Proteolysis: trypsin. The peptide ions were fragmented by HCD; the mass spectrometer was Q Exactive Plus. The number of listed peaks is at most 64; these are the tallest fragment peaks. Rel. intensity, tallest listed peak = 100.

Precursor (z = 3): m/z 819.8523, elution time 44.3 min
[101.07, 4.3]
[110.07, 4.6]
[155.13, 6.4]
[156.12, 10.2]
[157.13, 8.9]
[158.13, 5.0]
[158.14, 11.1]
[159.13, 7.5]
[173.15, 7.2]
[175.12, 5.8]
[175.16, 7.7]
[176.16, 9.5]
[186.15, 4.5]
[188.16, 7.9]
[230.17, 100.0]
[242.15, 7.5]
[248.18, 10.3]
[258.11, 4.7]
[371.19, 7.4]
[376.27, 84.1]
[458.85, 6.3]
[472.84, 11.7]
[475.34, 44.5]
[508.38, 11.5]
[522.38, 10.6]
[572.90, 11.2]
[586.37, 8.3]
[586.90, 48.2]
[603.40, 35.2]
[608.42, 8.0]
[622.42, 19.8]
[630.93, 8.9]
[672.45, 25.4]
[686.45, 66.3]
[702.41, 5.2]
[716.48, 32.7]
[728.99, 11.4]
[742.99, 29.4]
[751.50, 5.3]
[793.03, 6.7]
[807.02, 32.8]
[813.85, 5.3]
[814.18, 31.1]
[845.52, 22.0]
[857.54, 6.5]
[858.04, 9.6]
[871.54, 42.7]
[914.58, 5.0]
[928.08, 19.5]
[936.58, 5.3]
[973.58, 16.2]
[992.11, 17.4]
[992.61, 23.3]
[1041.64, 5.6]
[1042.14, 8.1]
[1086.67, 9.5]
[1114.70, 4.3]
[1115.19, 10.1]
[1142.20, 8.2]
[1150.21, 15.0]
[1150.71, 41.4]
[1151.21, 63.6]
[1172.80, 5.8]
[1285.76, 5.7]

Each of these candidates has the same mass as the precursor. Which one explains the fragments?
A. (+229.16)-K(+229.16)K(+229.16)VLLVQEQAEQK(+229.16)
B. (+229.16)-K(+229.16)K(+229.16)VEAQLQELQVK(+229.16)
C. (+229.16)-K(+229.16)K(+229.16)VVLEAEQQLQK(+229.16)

B, (+229.16)-K(+229.16)K(+229.16)VEAQLQELQVK(+229.16). Looking at matched b and y ions, we get 4 for A, 20 for B and 5 for C.

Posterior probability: 99%
Peak identities:
Imm-Q: 101.07
cleaved tag: 230.17
internal QL: 242.15
internal QE: 258.11
internal LQE: 371.19
y1: 376.27
b2^2: 472.84
y2: 475.34
b3^2: 522.38
y3-NH3: 586.37
b4^2: 586.90
y3: 603.40
b5^2: 622.42
b6^2: 686.45
y4: 716.48
b7^2: 742.99
b8^2: 807.02
prec-H2O^3: 813.85
prec-NH3^3: 814.18
y5: 845.52
b9^2: 871.54
b10^2: 928.08
y6: 973.58
b11^2: 992.11
b11^2 iso1: 992.61
b12^2: 1041.64
b12^2 iso1: 1042.14
y7: 1086.67
b4: 1172.80
y9: 1285.76